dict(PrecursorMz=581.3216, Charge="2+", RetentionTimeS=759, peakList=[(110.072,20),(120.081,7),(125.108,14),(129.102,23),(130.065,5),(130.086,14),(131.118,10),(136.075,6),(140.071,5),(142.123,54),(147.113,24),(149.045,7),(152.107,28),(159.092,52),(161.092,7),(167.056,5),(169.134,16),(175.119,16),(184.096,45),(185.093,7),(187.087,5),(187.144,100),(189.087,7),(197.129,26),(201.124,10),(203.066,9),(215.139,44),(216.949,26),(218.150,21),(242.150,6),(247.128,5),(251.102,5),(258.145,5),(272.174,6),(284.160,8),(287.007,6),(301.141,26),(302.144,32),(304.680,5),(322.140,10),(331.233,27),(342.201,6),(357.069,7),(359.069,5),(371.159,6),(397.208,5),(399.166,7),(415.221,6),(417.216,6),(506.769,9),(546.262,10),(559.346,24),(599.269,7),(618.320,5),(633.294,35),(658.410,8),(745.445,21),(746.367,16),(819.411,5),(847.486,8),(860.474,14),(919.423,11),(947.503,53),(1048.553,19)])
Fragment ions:
187.144 a2
947.503 y8
215.139 b2
331.233 y3
197.129 b2-H2O
559.346 y4
147.113 y1
129.102 y1-H2O
218.150 y2
745.445 y6
1048.553 y9
860.474 y7
130.086 y1-NH3
201.124 y2-NH3
284.160 b3-H2O
658.410 y5
415.221 internal SVK[Succinyl]
397.208 internal SVK[Succinyl]-H2O
Interpretation: LTSDSVK[Succinyl]LAK
How sure: almost certain
Chemical formula: C50H88N12O19
Explained intensity: 43%
Backbone bonds with an ion: 9 of 9
Observed mass: 1160.629 Da
Order not fixed by the main ion series: none

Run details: The sample derives from Mus musculus. Brain tissue lysed in urea buffer with nicotinamide and trichostatin A, trypsin-digested, succinyllysine peptides enriched with antibody beads, C18 ZipTip desalting; EASY-nLC 1200 reverse-phase gradient, Q Exactive HF(-X) data-dependent HCD, label-free quantification. Experimental condition: strain: C57BL/6; material: brain tissue; treatment: sham (saline injection); time: 3 days after surgery; extract: succinyllysine-enriched peptides. Proteolytic enzyme: trypsin. Fragmentation: HCD; instrument: Q Exactive HF.